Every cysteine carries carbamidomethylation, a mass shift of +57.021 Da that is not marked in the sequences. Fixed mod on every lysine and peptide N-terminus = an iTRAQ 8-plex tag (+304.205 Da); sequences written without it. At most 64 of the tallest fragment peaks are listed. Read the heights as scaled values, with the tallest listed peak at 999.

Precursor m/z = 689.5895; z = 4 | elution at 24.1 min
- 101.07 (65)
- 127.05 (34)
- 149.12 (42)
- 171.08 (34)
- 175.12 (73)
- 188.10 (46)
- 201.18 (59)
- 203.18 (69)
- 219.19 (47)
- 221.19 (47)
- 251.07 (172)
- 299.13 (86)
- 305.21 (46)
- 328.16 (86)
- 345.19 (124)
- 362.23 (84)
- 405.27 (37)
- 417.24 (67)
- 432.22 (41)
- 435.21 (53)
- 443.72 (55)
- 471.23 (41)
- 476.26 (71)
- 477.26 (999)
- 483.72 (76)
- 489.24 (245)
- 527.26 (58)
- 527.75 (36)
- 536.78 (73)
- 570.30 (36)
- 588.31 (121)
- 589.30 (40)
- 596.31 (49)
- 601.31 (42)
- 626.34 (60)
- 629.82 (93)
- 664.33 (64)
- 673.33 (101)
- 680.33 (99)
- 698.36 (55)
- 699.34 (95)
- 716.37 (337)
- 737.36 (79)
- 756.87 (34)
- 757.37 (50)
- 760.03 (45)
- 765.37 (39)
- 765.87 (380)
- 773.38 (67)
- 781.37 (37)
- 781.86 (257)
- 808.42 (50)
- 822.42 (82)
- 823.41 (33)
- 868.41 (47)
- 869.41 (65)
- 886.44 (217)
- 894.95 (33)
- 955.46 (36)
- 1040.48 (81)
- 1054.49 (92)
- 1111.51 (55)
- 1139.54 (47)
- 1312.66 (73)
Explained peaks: y1 175.12, y3 345.19, y4 432.22, y5 489.24, y6 588.31, y7 716.37, y8 773.38, b1 362.23, b2 477.26, b8^2 536.78, b9^2 601.31, b10^2 629.82, b11^2 673.33, b12^2 737.36, b13^2 765.87, b14^2 822.42, b16^2 886.44, y3-NH3 328.16, y5-H2O 471.23, y6-H2O 570.30, y7-H2O 698.36, y7-NH3 699.34, b11-H2O^2 664.33, b13-H2O^2 756.87, b13-NH3^2 757.37, int(P(+15.99)G) 171.08, int(PGIRGD) 596.31, immonium Q 101.07
Hits: {"GDPGIRGDEGSQGLAGNPGQVGSP(+15.99)GR": 0.40}
Observed mass: 2754.329 Da

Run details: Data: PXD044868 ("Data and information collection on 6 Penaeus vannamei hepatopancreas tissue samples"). The material is from Penaeus vannamei. Conditions of this sample: material: hepatopancreas; treatment: white spot syndrome virus infection; time: 12 h post infection. Digestion was done with trypsin. Note that the instrument was Q Exactive HF.